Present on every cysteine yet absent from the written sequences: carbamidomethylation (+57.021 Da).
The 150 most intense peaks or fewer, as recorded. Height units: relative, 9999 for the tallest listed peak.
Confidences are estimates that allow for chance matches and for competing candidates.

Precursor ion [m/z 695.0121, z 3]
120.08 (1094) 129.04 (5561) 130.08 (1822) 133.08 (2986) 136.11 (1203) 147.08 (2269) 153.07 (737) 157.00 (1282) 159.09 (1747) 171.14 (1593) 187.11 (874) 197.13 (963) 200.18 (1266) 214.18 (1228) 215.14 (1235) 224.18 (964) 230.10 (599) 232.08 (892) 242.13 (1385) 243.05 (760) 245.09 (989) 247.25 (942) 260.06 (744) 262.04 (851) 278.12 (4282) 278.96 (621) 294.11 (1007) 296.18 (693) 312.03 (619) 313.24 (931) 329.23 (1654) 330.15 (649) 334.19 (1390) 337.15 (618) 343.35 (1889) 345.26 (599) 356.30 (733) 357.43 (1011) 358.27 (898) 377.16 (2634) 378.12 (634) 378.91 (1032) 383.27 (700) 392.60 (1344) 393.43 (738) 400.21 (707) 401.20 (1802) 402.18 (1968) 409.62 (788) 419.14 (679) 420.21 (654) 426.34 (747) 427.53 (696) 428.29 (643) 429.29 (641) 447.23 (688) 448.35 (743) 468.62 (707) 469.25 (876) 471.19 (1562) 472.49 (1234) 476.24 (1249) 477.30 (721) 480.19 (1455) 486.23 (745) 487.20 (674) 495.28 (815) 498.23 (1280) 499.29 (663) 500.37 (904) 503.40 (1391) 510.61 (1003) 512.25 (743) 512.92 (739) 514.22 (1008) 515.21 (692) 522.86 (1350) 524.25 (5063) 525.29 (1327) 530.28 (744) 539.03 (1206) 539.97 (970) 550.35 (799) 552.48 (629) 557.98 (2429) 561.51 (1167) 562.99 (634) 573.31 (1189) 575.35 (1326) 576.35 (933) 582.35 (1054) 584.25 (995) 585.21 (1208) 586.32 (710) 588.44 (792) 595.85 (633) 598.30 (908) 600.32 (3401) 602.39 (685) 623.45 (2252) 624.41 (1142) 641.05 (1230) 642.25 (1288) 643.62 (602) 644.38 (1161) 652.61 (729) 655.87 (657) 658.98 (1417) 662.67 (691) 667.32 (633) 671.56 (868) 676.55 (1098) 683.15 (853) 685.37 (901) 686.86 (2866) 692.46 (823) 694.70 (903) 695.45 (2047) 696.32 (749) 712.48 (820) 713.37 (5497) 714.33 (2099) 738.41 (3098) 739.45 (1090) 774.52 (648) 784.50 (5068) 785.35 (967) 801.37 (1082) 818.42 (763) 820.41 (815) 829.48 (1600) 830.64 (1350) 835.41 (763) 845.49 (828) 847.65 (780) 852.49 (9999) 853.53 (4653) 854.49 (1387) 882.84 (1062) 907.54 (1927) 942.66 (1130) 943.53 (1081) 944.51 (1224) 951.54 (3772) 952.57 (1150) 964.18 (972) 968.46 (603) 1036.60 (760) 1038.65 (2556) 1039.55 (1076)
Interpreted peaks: Imm-F 120.08; y1-H2O or b3²⁺ 129.04; y1 147.08; b2 200.18; y2 278.12; b4 356.30; b7²⁺ 357.43; y3 377.16; y3 M+1 378.12; b5 471.19; y4 524.25; y4 M+1 525.29; b6-H2O 582.35; b6 600.32; y5 623.45; y5 M+1 624.41; b7 713.37; b7 M+1 714.33; y6 738.41; y6 M+1 739.45; b8 784.50; b8 M+1 785.35; y7 852.49; y7 M+1 853.53; y17²⁺ 942.66; b9 944.51; y8 951.54; y8 M+1 952.57; y9 1038.65; y9 M+1 1039.55
Assignment: AKGVDEIACTSVNDVFVMK
Probability correct: 0.99
Monoisotopic mass: 2082.0126 Da
Mass error: +0.9 ppm
Matched intensity: 39%
Bond coverage: 16 of 18
Neutral mass: 2082.014 Da

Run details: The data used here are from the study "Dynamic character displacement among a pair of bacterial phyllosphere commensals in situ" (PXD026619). Species in the dataset: Rhizobium sp. Leaf68 and Sphingomonas sp. Leaf257. Cell pellets lysed in urea with sonication, reduced, alkylated, trypsin digested, C18 desalted; analysed by nanoUPLC on Orbitrap Fusion Tribrid, 3% ACN/0.1% FA resolubilization. Peptides were generated by digestion with trypsin. The instrument in this experiment was Orbitrap Fusion; ions were fragmented by HCD. Low-resolution MS/MS; allow 0.5 m/z on fragment masses.